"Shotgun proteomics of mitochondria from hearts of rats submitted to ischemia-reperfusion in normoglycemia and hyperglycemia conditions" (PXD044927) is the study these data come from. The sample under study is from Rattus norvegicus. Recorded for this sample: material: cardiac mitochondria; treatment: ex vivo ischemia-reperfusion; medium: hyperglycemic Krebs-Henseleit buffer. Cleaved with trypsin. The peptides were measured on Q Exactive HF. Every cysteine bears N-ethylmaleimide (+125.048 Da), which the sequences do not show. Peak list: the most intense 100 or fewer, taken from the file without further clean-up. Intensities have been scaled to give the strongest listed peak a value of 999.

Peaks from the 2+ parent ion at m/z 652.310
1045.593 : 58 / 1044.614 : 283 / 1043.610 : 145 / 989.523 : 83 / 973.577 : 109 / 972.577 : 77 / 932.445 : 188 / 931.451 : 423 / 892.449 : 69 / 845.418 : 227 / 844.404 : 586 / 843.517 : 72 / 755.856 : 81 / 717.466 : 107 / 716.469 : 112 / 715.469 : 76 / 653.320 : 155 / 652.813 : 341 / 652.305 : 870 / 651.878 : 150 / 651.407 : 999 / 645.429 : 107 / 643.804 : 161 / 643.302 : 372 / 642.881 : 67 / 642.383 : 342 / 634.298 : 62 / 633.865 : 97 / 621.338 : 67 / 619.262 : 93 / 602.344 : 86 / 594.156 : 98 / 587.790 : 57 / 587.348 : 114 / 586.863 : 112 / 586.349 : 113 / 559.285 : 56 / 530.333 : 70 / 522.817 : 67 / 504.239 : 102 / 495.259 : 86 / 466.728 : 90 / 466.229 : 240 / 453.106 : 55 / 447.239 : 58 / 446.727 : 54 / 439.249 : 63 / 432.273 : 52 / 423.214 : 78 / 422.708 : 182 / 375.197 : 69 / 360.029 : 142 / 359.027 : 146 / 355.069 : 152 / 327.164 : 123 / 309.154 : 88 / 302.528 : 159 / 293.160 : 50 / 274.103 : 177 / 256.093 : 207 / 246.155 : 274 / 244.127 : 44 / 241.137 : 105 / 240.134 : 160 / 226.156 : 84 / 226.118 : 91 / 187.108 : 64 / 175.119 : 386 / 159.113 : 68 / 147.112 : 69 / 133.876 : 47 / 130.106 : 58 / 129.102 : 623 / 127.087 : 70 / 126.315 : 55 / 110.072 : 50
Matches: {"EGSVSPKDEEAR": "99%"}
Modified residues: none
Chemical formula: C52H86N16O23
Calculated monoisotopic mass: 1302.6052 Da
Share of listed intensity explained: 38%
Cleavages seen: 10 of 11
From protein: Thioredoxin-related transmembrane protein 4 (Tmx4, G3V912)
Protein positions: 302-313
Organism: Rattus norvegicus
Ion assignments: 175.12 y1; 246.16 y2; 375.20 y3; 504.24 y4; 619.26 y5; 844.40 y7; 422.71 y7++; 931.45 y8; 466.23 y8++; 559.29 y10++; 587.79 y11++; 274.10 b3; 256.09 b3-H2O; 643.30 parent-H2O++; 652.31 parent++; 226.12 GSV-H2O internal; 244.13 GSV internal; 423.21 y7++ M+1; 466.73 y8++ M+1; 643.80 parent-H2O++ M+1